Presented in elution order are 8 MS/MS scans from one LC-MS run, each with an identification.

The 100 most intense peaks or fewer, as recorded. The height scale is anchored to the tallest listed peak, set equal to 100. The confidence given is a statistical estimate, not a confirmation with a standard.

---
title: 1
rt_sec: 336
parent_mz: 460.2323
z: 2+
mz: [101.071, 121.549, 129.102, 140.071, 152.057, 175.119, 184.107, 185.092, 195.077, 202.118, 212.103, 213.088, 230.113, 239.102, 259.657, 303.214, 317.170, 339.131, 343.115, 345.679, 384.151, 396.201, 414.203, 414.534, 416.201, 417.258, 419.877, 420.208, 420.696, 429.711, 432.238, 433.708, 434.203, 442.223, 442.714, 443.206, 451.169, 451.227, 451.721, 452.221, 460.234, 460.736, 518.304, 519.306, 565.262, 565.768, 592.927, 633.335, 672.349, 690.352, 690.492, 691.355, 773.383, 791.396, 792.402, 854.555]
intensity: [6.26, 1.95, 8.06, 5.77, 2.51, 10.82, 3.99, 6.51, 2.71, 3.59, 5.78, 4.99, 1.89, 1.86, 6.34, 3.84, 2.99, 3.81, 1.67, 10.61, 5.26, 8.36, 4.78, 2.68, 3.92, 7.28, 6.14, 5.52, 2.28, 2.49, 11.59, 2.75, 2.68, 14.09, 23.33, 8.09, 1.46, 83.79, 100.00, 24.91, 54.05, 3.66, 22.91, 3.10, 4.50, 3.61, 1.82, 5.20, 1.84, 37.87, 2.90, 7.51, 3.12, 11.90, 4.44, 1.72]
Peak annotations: 175.119 y1+ | 303.214 y2+ | 417.258 y3+ | 518.304 y4+ | 259.657 y4++ | 633.335 y5+ | 317.170 y5++ | 690.352 y6+ | 345.679 y6++ | 791.396 y7+ | 396.201 y7++ | 230.113 b2+ | 672.349 y6-H2O+ | 773.383 y7-H2O+ | 212.103 b2-H2O+ | 213.088 b2-NH3+ | 384.151 b4-H2O+ | 101.071 a1+ | 202.118 a2+ | 451.227 parent-H2O++ | 451.721 parent-NH3++ | 460.234 parent++ | 452.221 parent-NH3++ iso1 | 460.736 parent++ iso1 | 519.306 y4+ iso1 | 691.355 y6+ iso1 | 792.402 y7+ iso1
Leading candidate: QTGDTNKR (confidence 99%)
Chemical formula: C35H62N14O15
Precursor mass error: -2.0 ppm
Cleavages seen: 7 of 7
Source protein: Rad50/SbcC-type AAA domain-containing protein (Amuc_0328, B2UMW2)
Position in protein: 532-539
Order not shown by the fragments: none

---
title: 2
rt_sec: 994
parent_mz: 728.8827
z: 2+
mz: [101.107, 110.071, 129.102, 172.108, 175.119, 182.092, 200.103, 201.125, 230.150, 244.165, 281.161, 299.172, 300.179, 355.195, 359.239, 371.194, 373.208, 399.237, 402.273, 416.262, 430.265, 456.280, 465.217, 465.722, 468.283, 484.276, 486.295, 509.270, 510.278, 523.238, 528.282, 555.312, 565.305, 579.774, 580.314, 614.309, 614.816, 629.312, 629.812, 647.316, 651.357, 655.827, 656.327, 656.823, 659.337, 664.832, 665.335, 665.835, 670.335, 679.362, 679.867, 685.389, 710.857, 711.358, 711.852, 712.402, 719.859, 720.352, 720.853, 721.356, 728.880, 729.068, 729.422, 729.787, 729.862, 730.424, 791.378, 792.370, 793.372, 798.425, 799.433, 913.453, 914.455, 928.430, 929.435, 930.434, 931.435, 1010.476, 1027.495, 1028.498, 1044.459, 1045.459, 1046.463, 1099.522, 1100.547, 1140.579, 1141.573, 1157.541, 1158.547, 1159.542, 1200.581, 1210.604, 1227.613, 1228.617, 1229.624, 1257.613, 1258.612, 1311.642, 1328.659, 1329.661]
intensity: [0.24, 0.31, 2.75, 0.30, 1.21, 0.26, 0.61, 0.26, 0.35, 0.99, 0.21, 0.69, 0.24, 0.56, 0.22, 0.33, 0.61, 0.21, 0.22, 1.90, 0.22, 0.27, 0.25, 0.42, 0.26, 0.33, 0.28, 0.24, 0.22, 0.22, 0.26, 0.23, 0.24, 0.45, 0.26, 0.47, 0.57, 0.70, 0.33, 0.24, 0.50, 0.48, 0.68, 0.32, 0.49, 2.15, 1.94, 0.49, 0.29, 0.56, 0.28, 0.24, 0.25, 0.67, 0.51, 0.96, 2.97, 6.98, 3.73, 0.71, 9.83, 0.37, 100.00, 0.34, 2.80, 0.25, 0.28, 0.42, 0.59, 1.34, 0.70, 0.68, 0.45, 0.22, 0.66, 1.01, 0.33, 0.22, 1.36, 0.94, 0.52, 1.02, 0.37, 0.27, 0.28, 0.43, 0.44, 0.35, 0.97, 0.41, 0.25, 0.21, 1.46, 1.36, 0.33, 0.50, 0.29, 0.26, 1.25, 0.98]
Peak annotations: 580.314 y4+ | 651.357 y5+ | 798.425 y6+ | 913.453 y7+ | 1027.495 y8+ | 1140.579 y9+ | 1227.613 y10+ | 614.309 y10++ | 1328.659 y11+ | 664.832 y11++ | 230.150 b2+ | 430.265 b4+ | 659.337 b6+ | 655.827 b11++ | 129.102 y1-H2O+ | 1010.476 y8-NH3+ | 1311.642 y11-NH3+ | 299.172 b3-H2O+ | 647.316 b11-NH3++ | 101.107 a1+ | 402.273 a4+ | 728.880 parent++ | 614.816 y10++ iso1 | 656.327 b11++ iso1 | 656.823 b11++ iso2 | 665.335 y11++ iso1 | 665.835 y11++ iso2 | 799.433 y6+ iso1 | 914.455 y7+ iso1 | 1028.498 y8+ iso1 | 1141.573 y9+ iso1 | 1228.617 y10+ iso1 | 1229.624 y10+ iso2 | 1329.661 y11+ iso1
Leading candidate: KTSLNDFANYRK (confidence 99%)
Chemical formula: C64H101N19O20
Precursor mass error: +2.6 ppm
Cleavages seen: 9 of 11
Source protein: DNA topoisomerase (ATP-hydrolyzing) (Amuc_1286, B2URM6)
Position in protein: 660-671
Order not shown by the fragments: N9-R11

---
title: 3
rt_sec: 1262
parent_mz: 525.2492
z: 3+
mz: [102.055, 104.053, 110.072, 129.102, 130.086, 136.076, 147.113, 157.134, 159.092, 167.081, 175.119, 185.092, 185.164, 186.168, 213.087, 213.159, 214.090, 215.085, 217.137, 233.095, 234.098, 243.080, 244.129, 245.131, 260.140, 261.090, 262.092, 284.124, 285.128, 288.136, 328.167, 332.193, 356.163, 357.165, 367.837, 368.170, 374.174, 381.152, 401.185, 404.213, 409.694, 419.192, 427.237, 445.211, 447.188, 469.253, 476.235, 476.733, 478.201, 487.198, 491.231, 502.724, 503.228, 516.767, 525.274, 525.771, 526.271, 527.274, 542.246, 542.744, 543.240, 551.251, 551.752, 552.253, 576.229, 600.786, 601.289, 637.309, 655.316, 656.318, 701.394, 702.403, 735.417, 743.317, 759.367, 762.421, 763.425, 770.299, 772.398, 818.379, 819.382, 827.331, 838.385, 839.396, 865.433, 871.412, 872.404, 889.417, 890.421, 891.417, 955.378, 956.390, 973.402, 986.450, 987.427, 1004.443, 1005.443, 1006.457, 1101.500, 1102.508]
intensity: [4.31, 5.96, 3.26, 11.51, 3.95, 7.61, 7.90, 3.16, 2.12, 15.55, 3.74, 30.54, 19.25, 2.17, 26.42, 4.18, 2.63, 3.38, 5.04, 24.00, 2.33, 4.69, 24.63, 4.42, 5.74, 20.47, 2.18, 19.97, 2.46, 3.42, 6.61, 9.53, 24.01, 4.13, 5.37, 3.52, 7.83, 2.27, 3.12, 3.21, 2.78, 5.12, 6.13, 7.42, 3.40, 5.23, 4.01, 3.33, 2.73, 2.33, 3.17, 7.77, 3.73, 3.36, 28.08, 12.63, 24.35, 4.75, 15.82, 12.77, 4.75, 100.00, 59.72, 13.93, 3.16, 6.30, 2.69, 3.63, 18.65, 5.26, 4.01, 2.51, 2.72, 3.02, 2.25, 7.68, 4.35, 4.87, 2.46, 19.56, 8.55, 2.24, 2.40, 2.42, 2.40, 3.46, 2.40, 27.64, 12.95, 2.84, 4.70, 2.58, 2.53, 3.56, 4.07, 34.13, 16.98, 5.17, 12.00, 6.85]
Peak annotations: 147.113 y1+ | 332.193 y3+ | 469.253 y4+ | 655.316 y6+ | 818.379 y7+ | 409.694 y7++ | 889.417 y8+ | 445.211 y8++ | 1004.443 y9+ | 502.724 y9++ | 1101.500 y10+ | 551.251 y10++ | 600.786 y11++ | 261.090 b2+ | 374.174 b3+ | 129.102 y1-H2O+ | 130.086 y1-NH3+ | 637.309 y6-H2O+ | 871.412 y8-H2O+ | 542.246 y10-H2O++ | 243.080 b2-H2O+ | 356.163 b3-H2O+ | 102.055 a1+ | 233.095 a2+ | 185.092 internal PD-CO | 185.164 internal LV-CO | 213.087 internal PD | 213.159 internal LV | 217.137 internal ML-CO | 245.131 internal ML | 284.124 internal PDA | 381.152 internal EGHG | 447.188 internal PDAY | 576.229 internal PDAYE | 104.053 imm. M | 110.072 imm. H | 136.076 imm. Y | 186.168 internal LV-CO iso1 | 214.090 internal PD iso1 | 234.098 a2+ iso1 | 262.092 b2+ iso1 | 285.128 internal PDA iso1 | 357.165 b3-H2O+ iso1 | 503.228 y9++ iso1 | 542.744 y10-H2O++ iso1 | 551.752 y10++ iso1 | 552.253 y10++ iso2 | 601.289 y11++ iso1 | 656.318 y6+ iso1 | 819.382 y7+ iso1 | 890.421 y8+ iso1 | 891.417 y8+ iso2 | 1005.443 y9+ iso1 | 1102.508 y10+ iso1
Leading candidate: EMLVPDAYEGHGQK (confidence 99%)
Chemical formula: C68H104N18O23S
Precursor mass error: +1.0 ppm
Cleavages seen: 10 of 13
Source protein: Dihydroorotase (pyrC, B2UP66)
Position in protein: 305-318
Order not shown by the fragments: E1-M2, E9-G10, G12-Q13

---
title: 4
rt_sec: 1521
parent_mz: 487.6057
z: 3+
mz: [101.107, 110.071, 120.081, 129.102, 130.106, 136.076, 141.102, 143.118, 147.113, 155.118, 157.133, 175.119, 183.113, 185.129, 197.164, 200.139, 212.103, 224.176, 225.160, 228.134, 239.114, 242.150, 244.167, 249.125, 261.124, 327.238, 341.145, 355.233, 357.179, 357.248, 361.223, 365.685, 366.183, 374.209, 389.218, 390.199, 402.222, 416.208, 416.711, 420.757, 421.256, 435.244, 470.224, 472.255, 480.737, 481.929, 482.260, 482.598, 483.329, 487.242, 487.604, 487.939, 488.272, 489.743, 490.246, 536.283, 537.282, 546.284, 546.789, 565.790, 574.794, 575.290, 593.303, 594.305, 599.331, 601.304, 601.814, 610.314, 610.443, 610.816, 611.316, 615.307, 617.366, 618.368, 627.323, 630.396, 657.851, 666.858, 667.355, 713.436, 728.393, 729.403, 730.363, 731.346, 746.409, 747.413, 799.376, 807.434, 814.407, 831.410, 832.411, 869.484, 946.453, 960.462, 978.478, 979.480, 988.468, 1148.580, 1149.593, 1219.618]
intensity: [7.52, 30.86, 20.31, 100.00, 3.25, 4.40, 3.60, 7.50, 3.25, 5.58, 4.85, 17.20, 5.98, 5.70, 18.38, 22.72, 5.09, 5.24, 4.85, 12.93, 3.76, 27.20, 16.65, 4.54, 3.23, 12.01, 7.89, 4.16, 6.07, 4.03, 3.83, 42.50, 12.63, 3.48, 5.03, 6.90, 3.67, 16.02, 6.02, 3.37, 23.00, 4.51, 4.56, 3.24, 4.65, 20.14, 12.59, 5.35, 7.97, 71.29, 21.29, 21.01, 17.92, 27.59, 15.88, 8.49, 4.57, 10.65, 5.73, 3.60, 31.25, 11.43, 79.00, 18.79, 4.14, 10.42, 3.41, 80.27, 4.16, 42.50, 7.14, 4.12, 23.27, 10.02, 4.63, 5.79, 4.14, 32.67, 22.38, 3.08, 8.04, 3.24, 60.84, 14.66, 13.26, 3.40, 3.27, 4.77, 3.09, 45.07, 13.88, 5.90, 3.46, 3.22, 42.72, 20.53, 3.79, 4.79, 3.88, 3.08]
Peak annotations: 175.119 y1+ | 421.256 y3+ | 536.283 y4+ | 593.303 y5+ | 730.363 y6+ | 365.685 y6++ | 831.410 y7+ | 416.208 y7++ | 978.478 y8+ | 489.743 y8++ | 546.284 y9++ | 1148.580 y10+ | 574.794 y10++ | 1219.618 y11+ | 610.314 y11++ | 666.858 y12++ | 483.329 b5+ | 630.396 b6+ | 960.462 y8-H2O+ | 480.737 y8-H2O++ | 565.790 y10-H2O++ | 601.304 y11-H2O++ | 657.851 y12-H2O++ | 224.176 b2-H2O+ | 225.160 b2-NH3+ | 713.436 b7-H2O+ | 101.107 a1+ | 481.929 parent-NH3+++ | 487.604 parent+++ | 157.133 internal LA-CO | 185.129 internal LA | 239.114 internal TH | 242.150 internal LAG | 249.125 internal FT | 355.233 internal LAGI | 389.218 internal AGIF | 110.071 imm. H | 120.081 imm. F | 366.183 y6++ iso1 | 416.711 y7++ iso1 | 482.260 parent-NH3+++ iso1 | 482.598 parent-NH3+++ iso2 | 487.939 parent+++ iso1 | 488.272 parent+++ iso2 | 490.246 y8++ iso1 | 537.282 y4+ iso1 | 546.789 y9++ iso1 | 594.305 y5+ iso1 | 610.816 y11++ iso1 | 611.316 y11++ iso2 | 667.355 y12++ iso1 | 832.411 y7+ iso1 | 979.480 y8+ iso1 | 1149.593 y10+ iso1
Leading candidate: KLAGIFTHGDFVR (confidence 99%)
Chemical formula: C68H105N19O17
Precursor mass error: +1.2 ppm
Cleavages seen: 11 of 12
Source protein: KpsF/GutQ family protein (Amuc_0523, B2UNZ1)
Position in protein: 242-254
Order not shown by the fragments: F11-V12
Probable second peptide in the scan: NLEPYLPK (2+), giving 147.113 y1+ | 228.134 b2+ | 244.167 y2+ | 357.179 b3+ | 357.248 y3+ | 617.366 y5+ | 746.409 y6+

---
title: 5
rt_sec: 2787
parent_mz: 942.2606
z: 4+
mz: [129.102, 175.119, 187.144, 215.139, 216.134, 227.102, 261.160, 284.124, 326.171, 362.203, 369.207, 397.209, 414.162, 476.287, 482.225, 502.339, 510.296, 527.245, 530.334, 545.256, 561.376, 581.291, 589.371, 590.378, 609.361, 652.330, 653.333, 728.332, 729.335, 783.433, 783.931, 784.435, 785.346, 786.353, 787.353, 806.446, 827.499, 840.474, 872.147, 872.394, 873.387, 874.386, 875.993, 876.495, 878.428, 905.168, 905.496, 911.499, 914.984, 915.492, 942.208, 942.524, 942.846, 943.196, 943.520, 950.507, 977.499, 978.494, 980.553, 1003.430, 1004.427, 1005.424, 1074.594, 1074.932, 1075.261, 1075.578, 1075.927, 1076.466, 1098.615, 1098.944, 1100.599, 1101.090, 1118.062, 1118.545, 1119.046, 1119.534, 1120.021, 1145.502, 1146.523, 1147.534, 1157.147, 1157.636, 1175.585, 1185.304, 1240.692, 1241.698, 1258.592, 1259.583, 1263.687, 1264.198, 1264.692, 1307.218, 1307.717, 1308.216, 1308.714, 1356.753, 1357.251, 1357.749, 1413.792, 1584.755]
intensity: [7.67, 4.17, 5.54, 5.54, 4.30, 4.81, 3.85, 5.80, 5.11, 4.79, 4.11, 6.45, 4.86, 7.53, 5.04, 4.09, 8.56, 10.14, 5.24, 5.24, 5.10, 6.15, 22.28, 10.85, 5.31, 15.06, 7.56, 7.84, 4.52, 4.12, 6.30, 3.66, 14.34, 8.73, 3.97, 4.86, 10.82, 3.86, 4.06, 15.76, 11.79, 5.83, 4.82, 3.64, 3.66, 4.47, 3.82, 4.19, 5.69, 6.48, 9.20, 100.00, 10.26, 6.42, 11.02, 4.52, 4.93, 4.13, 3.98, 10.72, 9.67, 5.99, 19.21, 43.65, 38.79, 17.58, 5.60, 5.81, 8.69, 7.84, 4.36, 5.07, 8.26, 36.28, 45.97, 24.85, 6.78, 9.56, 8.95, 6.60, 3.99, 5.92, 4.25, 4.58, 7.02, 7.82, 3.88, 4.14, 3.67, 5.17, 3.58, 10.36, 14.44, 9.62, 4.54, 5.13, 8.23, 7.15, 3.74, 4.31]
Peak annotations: 362.203 y4+ | 914.984 y19++ | 950.507 y20++ | 1100.599 y23++ | 1157.147 y24++ | 1263.687 y27++ | 1307.218 y28++ | 1356.753 y29++ | 1074.594 y34+++ | 215.139 b2+ | 545.256 b6+ | 129.102 y1-H2O+ | 527.245 b6-H2O+ | 187.144 a2+ | 915.492 y19++ iso1 | 1074.932 y34+++ iso1 | 1075.261 y34+++ iso2 | 1264.198 y27++ iso1 | 1264.692 y27++ iso2 | 1307.717 y28++ iso1 | 1308.216 y28++ iso2 | 1308.714 y28++ iso3 | 1357.251 y29++ iso1 | 1357.749 y29++ iso2
Leading candidate: LTDGSAPADLLVSGGVITAKAPAGTLLESAAEKALDASGK (confidence 90%)
Chemical formula: C163H277N43O58
Precursor mass error: +2.3 ppm
Cleavages seen: 10 of 39
Source protein: Dihydroorotase, multifunctional complex type (Amuc_0111, B2ULR2)
Position in protein: 12-51
Order not shown by the fragments: L1-T2, D3-A6, P7-L11, G14-V16, T18-K20, P22-D36, A37-K40

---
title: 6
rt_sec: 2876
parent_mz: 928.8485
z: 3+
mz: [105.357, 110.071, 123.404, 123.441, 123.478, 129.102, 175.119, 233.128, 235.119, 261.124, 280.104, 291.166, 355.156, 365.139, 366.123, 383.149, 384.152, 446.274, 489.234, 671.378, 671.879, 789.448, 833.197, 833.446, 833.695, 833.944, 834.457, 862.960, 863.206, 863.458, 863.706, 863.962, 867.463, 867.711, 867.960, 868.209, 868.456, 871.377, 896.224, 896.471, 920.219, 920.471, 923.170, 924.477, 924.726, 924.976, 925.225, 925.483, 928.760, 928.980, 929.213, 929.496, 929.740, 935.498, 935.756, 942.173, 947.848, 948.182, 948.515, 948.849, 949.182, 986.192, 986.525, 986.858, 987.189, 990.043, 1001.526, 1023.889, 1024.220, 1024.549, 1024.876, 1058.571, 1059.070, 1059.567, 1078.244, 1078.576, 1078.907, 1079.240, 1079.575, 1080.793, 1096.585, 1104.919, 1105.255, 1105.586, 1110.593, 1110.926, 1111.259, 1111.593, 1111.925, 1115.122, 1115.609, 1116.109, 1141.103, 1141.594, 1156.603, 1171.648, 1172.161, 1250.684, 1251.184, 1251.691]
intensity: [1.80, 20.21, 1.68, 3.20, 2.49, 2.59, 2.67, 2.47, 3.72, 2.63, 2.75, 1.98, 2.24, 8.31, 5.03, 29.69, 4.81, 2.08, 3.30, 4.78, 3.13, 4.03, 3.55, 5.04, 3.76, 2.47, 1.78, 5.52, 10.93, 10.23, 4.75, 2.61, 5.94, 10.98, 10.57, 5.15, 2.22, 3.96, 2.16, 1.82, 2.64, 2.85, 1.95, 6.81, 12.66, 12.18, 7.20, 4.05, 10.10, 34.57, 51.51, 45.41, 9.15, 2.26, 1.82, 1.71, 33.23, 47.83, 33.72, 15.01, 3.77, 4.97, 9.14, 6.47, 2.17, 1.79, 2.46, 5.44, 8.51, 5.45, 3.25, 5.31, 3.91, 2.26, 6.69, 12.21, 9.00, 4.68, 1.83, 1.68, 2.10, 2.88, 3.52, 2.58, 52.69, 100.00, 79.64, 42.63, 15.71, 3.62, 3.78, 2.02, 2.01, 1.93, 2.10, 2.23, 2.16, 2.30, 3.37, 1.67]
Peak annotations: 291.166 y3+ | 833.446 y16++ | 990.043 y19++ | 1058.571 y20++ | 1115.122 y21++ | 1171.648 y22++ | 1250.684 y24++ | 935.498 b10+ | 129.102 y1-H2O+ | 923.170 parent-NH3+++ | 110.071 imm. H | 833.944 y16++ iso1 | 1059.070 y20++ iso1 | 1059.567 y20++ iso2 | 1251.184 y24++ iso1 | 1251.691 y24++ iso2
Leading candidate: AGGVSAIIHEIARIPGALHLDAMTVSGK (confidence 90%)
Chemical formula: C122H206N36O36S
Precursor mass error: +4.3 ppm
Cleavages seen: 8 of 27
Source protein: Dihydroxy-acid dehydratase (ilvD, B2UR52)
Position in protein: 319-346
Order not shown by the fragments: A1-V4, S5-A6, I11-A12, R13-V25, S26-K28

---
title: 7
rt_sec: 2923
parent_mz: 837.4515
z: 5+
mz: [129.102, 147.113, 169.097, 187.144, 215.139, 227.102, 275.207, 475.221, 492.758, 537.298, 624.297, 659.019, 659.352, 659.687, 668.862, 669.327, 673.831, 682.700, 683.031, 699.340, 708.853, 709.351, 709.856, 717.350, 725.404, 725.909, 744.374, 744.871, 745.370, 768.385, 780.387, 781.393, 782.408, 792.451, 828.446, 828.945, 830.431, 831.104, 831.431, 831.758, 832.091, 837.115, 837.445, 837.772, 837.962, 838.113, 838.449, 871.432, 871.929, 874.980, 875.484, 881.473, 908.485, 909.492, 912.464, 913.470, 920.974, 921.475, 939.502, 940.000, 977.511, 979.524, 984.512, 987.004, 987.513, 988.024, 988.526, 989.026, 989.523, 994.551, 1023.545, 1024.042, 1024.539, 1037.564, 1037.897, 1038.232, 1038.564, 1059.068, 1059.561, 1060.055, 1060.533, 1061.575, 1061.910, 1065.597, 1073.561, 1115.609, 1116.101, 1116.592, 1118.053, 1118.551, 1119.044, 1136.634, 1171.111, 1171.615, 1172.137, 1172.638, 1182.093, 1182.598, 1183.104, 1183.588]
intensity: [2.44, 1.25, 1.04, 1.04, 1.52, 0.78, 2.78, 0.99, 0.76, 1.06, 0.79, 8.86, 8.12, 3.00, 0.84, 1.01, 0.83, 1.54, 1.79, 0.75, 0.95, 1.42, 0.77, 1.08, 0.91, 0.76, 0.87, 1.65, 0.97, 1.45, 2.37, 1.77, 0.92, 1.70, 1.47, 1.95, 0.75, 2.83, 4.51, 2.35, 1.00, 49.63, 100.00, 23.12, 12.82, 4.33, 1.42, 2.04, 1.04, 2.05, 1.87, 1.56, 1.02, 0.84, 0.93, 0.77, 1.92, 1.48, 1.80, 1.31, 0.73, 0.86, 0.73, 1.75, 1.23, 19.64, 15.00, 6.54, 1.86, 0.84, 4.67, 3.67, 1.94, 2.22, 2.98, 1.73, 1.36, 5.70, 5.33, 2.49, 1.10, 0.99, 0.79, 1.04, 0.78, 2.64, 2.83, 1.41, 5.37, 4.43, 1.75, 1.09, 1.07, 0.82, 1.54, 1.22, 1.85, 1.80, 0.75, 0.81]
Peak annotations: 792.451 y7+ | 668.862 y12++ | 725.404 y13++ | 874.980 y16++ | 939.502 y17++ | 988.024 y18++ | 659.019 y18+++ | 1023.545 y19++ | 682.700 y19+++ | 1059.068 y20++ | 1115.609 y21++ | 1172.137 y22++ | 1037.564 y29+++ | 215.139 b2+ | 475.221 b4+ | 717.350 b6+ | 830.431 b7+ | 1073.561 b10+ | 871.432 b16++ | 920.974 b17++ | 977.511 b18++ | 979.524 y18-NH3++ | 699.340 b6-H2O+ | 984.512 b9-H2O+ | 912.464 b17-NH3++ | 187.144 a2+ | 837.445 parent^5 | 169.097 internal AP | 227.102 internal PE | 659.352 y18+++ iso1 | 659.687 y18+++ iso2 | 683.031 y19+++ iso1 | 725.909 y13++ iso1 | 871.929 b16++ iso1 | 875.484 y16++ iso1 | 921.475 b17++ iso1 | 940.000 y17++ iso1 | 988.526 y18++ iso1 | 989.026 y18++ iso2 | 989.523 y18++ iso3 | 1024.042 y19++ iso1 | 1024.539 y19++ iso2 | 1037.897 y29+++ iso1 | 1038.232 y29+++ iso2 | 1038.564 y29+++ iso3 | 1059.561 y20++ iso1 | 1060.055 y20++ iso2 | 1116.101 y21++ iso1 | 1172.638 y22++ iso1
Leading candidate: LTMELELTAAPEGKEQVLLAAPEGELLAVMKDGTVGFRR (confidence 99%)
Chemical formula: C184H308N48O58S2
Precursor mass error: +3.4 ppm
Cleavages seen: 16 of 38
Source protein: Beta-hexosaminidase Amuc_2136 (Amuc_2136, B2UPR7)
Position in protein: 627-665
Order not shown by the fragments: L1-T2, M3-E4, L5-E6, T8-A10, P11-Q16, G24-L26, A28-D32, G33-R39

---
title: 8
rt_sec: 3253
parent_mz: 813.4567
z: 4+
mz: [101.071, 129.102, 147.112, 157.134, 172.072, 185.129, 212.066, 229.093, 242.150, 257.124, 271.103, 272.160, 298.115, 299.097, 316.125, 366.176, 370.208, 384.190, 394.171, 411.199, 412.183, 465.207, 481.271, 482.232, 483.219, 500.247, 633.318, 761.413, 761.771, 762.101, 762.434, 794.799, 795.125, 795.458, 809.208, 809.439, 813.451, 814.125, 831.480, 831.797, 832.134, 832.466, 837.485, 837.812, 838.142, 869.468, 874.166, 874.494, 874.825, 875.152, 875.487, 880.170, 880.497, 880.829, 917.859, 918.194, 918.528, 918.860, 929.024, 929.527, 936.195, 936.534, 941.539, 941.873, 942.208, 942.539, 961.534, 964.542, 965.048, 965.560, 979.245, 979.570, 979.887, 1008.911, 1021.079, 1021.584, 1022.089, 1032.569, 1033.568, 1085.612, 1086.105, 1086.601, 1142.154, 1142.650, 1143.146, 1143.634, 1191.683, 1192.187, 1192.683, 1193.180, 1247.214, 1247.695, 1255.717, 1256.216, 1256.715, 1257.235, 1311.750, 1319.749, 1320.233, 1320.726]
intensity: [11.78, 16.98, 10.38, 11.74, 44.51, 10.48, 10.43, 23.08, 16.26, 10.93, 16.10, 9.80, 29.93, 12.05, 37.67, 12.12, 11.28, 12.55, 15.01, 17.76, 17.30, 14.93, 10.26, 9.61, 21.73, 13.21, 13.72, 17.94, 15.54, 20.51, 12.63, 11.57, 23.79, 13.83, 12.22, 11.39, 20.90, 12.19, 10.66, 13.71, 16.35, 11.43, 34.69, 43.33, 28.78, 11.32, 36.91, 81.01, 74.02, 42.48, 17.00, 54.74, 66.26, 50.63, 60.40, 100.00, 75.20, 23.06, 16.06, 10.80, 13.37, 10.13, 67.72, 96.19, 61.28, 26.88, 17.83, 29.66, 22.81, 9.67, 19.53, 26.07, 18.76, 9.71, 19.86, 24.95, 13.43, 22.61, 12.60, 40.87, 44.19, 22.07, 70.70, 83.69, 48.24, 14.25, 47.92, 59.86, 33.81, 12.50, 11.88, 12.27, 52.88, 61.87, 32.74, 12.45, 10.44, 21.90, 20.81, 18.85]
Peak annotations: 147.112 y1+ | 633.318 y6+ | 761.413 y7+ | 874.494 y8+ | 961.534 y9+ | 481.271 y9++ | 1032.569 y10+ | 929.024 y17++ | 964.542 y18++ | 1021.079 y19++ | 1085.612 y20++ | 1142.154 y21++ | 761.771 y21+++ | 1191.683 y22++ | 794.799 y22+++ | 1255.717 y23++ | 837.485 y23+++ | 1319.749 y24++ | 880.170 y24+++ | 917.859 y25+++ | 941.539 y26+++ | 979.245 y27+++ | 172.072 b2+ | 229.093 b3+ | 316.125 b4+ | 500.247 b6+ | 129.102 y1-H2O+ | 272.160 y3-NH3+ | 1247.214 y23-NH3++ | 212.066 b3-NH3+ | 298.115 b4-H2O+ | 299.097 b4-NH3+ | 411.199 b5-H2O+ | 412.183 b5-NH3+ | 482.232 b6-H2O+ | 483.219 b6-NH3+ | 809.208 parent-NH3++++ | 157.134 internal LA-CO | 185.129 internal LA | 242.150 internal LQ | 257.124 internal QQ | 370.208 internal LQQ | 101.071 imm. Q | 762.101 y21+++ iso1 | 762.434 y21+++ iso2 | 837.812 y23+++ iso1 | 838.142 y23+++ iso2 | 880.497 y24+++ iso1 | 880.829 y24+++ iso2 | 918.194 y25+++ iso1 | 918.528 y25+++ iso2 | 918.860 y25+++ iso3 | 929.527 y17++ iso1 | 941.873 y26+++ iso1 | 942.208 y26+++ iso2 | 942.539 y26+++ iso3 | 965.048 y18++ iso1 | 979.570 y27+++ iso1 | 1021.584 y19++ iso1 | 1022.089 y19++ iso2 | 1033.568 y10+ iso1 | 1086.105 y20++ iso1 | 1086.601 y20++ iso2 | 1142.650 y21++ iso1 | 1143.146 y21++ iso2 | 1192.187 y22++ iso1 | 1192.683 y22++ iso2 | 1193.180 y22++ iso3 | 1256.216 y23++ iso1 | 1256.715 y23++ iso2
Leading candidate: NGGSLALQQVLELAVLRDDLIASLKNTEAAK (confidence 99%)
Chemical formula: C141H244N40O47
Precursor mass error: +1.4 ppm
Cleavages seen: 19 of 30
Source protein: GreA/GreB family elongation factor (Amuc_0531, B2UNZ9)
Position in protein: 218-248
Order not shown by the fragments: N1-G2, V15-I21, N26-A30

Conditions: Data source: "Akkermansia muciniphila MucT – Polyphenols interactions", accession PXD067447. Species of origin: Akkermansia muciniphila ATCC BAA-835. Sample conditions: strain: MucT (ATCC BAA-835); material: cells; medium: basal medium; treatment: vehicle control; time: 21 h. Digested with trypsin. Note that the data were acquired on Orbitrap Exploris 480 with HCD fragmentation.